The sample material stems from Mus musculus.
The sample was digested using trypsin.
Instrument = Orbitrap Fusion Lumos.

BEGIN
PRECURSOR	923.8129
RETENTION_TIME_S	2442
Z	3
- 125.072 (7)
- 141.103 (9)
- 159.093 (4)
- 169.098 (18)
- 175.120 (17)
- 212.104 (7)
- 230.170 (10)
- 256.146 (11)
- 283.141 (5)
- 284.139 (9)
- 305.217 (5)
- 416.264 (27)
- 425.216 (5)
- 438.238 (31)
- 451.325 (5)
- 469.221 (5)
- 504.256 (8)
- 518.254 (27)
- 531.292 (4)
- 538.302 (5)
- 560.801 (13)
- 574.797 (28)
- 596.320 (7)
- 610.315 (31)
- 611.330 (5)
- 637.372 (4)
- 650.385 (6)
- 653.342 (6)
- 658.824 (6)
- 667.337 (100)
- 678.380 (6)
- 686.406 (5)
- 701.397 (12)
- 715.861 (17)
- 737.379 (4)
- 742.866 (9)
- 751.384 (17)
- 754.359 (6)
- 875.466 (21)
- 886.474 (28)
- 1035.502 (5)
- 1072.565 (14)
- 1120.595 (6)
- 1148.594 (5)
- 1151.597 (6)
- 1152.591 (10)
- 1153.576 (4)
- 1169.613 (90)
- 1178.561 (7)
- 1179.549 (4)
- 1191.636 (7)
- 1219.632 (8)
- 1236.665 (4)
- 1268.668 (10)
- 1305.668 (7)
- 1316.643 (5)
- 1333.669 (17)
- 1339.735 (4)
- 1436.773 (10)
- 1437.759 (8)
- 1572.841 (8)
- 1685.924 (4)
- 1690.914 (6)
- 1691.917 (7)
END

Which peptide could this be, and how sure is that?
#1 (tmtpro)-RGNAGDC(cam)LANPAVPWGQGIDIQR	99%

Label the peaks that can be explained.
int PA-CO at 141.103; imm W at 159.093; int PA at 169.098; y1 at 175.120; int NP at 212.104; int PW-CO at 256.146; int ANP at 283.141; int PW at 284.139; cleaved tag at 305.217; y3 at 416.264; b6 2+ at 438.238; int PWGQ at 469.221; b7 2+ at 518.254; y4 at 531.292; b8 2+ at 574.797; b9 2+ at 610.315; b10-NH3 2+ at 658.824; b10 2+ at 667.337; y6 at 701.397; b11 2+ at 715.861; b12-NH3 2+ at 742.866; b12 2+ at 751.384; b6 at 875.466; y8 at 886.474; b7 at 1035.502; y9 at 1072.565; a8 at 1120.595; b8 at 1148.594; y10-H2O at 1151.597; y10-NH3 at 1152.591; y10 at 1169.613; a9 at 1191.636; b9 at 1219.632; a10 at 1305.668; b10-NH3 at 1316.643; b10 at 1333.669; y13 at 1436.773